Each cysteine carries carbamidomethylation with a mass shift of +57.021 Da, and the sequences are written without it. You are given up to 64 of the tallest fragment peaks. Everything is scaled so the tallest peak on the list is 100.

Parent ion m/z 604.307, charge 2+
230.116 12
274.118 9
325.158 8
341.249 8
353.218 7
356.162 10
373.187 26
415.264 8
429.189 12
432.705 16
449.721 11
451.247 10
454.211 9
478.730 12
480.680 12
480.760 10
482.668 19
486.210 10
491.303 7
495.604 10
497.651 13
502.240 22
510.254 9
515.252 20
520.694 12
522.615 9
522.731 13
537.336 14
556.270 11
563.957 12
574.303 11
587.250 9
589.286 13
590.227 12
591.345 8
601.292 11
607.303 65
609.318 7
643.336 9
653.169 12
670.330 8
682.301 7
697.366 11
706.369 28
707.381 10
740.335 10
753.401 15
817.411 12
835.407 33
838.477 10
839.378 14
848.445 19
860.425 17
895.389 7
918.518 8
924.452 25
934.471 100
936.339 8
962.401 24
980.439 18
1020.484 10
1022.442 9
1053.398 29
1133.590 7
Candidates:
#1 CLVEVPAEYK (very high, 98%)
Modified residues: only the fixed ones; Elemental formula: C54H86N12O17S; Intensity explained: 34%; Bond coverage: 5 of 9; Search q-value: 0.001; Peptide ends: one end was not made by the enzyme
Peak assignments: {"274.118": "b(2)", "373.187": "b(3)", "502.240": "b(4)", "510.254": "y(4)", "589.286": "y(5)-H2O", "601.292": "b(5)", "607.303": "y(5)", "706.369": "y(6)", "817.411": "y(7)-H2O", "835.407": "y(7)", "934.471": "y(8)"}

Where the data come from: The peptides come from proteins digested with trypsin. Acquisition was done on timsTOF Pro.